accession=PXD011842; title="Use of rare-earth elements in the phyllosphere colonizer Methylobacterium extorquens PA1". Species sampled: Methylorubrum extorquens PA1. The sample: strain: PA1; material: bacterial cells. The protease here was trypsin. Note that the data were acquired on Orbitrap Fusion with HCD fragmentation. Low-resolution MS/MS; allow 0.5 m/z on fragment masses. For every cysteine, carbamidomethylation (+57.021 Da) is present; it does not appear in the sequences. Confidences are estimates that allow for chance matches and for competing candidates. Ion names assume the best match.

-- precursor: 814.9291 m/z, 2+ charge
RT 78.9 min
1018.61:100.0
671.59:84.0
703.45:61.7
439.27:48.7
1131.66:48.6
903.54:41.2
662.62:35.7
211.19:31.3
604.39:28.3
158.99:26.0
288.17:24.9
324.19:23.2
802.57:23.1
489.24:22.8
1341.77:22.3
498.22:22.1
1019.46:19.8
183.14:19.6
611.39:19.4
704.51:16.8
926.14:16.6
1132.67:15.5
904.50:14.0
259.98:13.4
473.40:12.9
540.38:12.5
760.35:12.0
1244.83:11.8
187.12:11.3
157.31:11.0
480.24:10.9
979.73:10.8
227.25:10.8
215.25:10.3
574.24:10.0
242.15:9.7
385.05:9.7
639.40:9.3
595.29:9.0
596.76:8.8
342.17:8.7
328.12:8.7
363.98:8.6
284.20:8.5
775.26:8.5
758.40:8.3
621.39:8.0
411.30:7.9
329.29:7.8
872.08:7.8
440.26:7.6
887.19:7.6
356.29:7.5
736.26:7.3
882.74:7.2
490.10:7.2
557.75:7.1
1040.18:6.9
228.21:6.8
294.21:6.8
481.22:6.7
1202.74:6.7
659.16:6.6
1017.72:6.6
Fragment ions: b2 = 158.99, b3 = 288.17, b5-H2O = 480.24, y4 = 489.24, y4 13C = 490.10, b5 = 498.22, y5 = 604.39, b6 = 611.39, y12-H2O^2+ = 662.62, y12^2+ = 671.59, y6 = 703.45, y6 13C = 704.51, y7 = 802.57, y8 = 903.54, y8 13C = 904.50, y9 = 1018.61, y9 13C = 1019.46, y10 = 1131.66, y10 13C = 1132.67, y11 = 1244.83, y12 = 1341.77
Matches: {"TGEPLLDTVVDTVNR": "high"}
Mods: none | Calculated monoisotopic mass: 1627.8417 Da | Share of listed intensity explained: 58% | Bond coverage: 10 of 14 | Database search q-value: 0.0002 | Protein match: Putative hydrolase, metallo-beta-lactamase superfamily (KEC54_06100, A0A1P8QJK5) | Residues: 498-512 | Organism: Methylorubrum extorquens